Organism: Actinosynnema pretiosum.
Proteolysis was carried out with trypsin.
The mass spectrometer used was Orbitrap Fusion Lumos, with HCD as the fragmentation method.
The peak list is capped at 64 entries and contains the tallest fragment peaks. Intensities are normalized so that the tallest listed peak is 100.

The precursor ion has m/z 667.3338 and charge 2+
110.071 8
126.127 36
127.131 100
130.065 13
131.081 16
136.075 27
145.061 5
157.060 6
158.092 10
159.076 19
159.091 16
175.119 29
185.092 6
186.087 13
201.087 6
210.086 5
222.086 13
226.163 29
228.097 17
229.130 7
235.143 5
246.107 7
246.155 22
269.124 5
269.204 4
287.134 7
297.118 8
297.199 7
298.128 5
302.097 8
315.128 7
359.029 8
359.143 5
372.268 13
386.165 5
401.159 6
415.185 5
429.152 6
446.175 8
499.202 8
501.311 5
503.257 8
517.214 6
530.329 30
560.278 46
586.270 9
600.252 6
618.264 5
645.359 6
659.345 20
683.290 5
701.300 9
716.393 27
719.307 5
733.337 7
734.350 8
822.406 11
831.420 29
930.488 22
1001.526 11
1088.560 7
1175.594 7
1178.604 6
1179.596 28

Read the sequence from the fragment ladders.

The neutral mass of the precursor (m/z 667.3338, 2+) is 1332.653 Da.

With water plus a proton (19.018) as the starting point, the y ladder from the C-terminus reads:
y1 175.119: +156.101 = R
y? 530.329: +355.210 = a stretch of undetermined residues
y? 645.359: +115.030 = D
y? 716.393: +71.034 = A
y? 831.420: +115.027 = D
y? 930.488: +99.068 = V
y? 1001.526: +71.038 = A
y? 1088.560: +87.034 = S
y? 1175.594: +87.034 = S
Remaining mass between the last y ion and MH+: 158.07 = possibly A + S, or G + T

Start at 1.007 (a proton) and follow the b series from the N-terminus:
b2 159.076: +158.069 = possibly A + S, or G + T
b3 246.107: +87.031 = S
b? 618.264: +372.157 = a gap consistent with W + W

Putting the steps together: [158.069 Da]SSAVDAD[355.210 Da]R. This is not a full sequence.

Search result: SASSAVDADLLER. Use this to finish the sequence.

SA weighs 158.069, for the gap of 158.069.
LLE weighs 355.211, for the gap of 355.210.
Its calculated mass is 1332.652 Da, and the precursor gives 1332.653.

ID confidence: 99%
Peak labels:
175.12 y1
530.33 y4
645.36 y5
716.39 y6
831.42 y7
930.49 y8
1001.53 y9
1088.56 y10
1175.59 y11
159.08 b2
246.11 b3
618.26 b7
158.09 y1-NH3
287.13 y2-NH3
228.10 b3-H2O
315.13 b4-H2O
386.17 b5-H2O
131.08 a2
302.10 int. DAD
415.19 int. DADL